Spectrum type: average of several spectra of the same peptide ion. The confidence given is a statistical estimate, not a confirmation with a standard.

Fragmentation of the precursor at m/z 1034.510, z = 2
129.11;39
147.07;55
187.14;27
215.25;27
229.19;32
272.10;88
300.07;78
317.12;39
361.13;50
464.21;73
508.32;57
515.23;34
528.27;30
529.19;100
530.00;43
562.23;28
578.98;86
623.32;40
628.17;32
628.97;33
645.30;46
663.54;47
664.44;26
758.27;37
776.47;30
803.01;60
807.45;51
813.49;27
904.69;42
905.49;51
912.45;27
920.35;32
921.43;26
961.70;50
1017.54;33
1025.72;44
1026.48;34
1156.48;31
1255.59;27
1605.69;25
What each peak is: {"y(1)": 147.07, "y(3)": 317.12, "y(4)": 464.21, "y(7)": 813.49, "y(8)": 912.45, "b(2)": 272.10, "b(8)": 920.35, "b(9)^2+": 529.19, "b(10)": 1156.48, "b(11)": 1255.59, "b(14)^2+": 803.01, "y(5)-17": 562.23, "a(5)": 515.23, "a(1) or y(1)-18": 129.11, "prec-18^2+": 1025.72}
Candidates: {"RDPSSETFHVVAYDFGIK": "99%"}
Modified residues: none
Chemical formula: C94H138N24O29
Theoretical neutral mass: 2067.0062 Da
Order not shown by the fragments: R1-D2, P3-F8, A12-D14, G16-I17

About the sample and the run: Origin (species): Zea mays. Fragmentation type: HCD. Expect fragment mass errors of up to 0.5 m/z.